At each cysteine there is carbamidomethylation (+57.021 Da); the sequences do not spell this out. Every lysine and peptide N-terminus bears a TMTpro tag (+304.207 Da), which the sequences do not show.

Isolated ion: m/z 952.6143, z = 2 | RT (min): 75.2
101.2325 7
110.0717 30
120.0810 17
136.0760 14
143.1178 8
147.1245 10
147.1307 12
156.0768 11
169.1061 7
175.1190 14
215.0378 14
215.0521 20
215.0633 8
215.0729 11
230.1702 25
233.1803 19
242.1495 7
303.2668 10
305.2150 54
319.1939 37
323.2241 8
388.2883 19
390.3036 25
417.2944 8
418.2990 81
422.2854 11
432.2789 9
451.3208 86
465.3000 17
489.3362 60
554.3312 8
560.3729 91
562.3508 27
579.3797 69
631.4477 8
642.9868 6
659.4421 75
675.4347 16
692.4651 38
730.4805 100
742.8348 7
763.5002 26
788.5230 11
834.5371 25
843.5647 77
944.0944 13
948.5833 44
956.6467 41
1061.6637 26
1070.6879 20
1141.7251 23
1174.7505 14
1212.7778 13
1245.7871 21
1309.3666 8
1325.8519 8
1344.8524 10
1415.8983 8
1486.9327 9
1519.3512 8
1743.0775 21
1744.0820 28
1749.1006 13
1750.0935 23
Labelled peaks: 242.15 [int IQ] | 305.22 [cleaved tag] | 390.30 [a1] | 418.30 [b1] | 451.32 [y1] | 489.34 [b2] | 560.37 [b3] | 562.35 [y2-NH3] | 579.38 [y2] | 631.45 [a4] | 659.44 [b4] | 675.43 [y3-NH3] | 692.47 [y3] | 730.48 [b5] | 763.50 [y4] | 834.54 [y5] | 843.56 [b6] | 944.09 [precursor-NH3^2] | 948.58 [y6] | 956.65 [b7] | 1061.66 [y7] | 1070.69 [b8] | 1141.73 [b9] | 1174.75 [y8] | 1245.79 [y9] | 1325.85 [b11] | 1344.85 [y10] | 1415.90 [y11] | 1486.93 [y12]
Peptide matches:
#1 LAAVALINAAIQK: 0.99
Error: +1.3 ppm
Matched intensity: 69%
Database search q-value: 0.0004
Measured neutral mass: 1903.214 Da
Order taken from the database: none

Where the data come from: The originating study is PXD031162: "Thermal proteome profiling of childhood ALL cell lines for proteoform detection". The specimen is from Homo sapiens. Thermal proteome profiling of 20 childhood B cell precursor acute lymphoblastic leukemia cell lines was used to detect functional proteoform groups from peptide melting curves and to link proteoform thermal stability to drug sensitivity. Each TMTpro 16-plex set combines eight heating temperatures (41–63 °C) of two cell lines and was deeply fractionated by HiRIEF before LC-MS/MS. Cleavage enzyme: trypsin. Acquired on Q Exactive HF with HCD.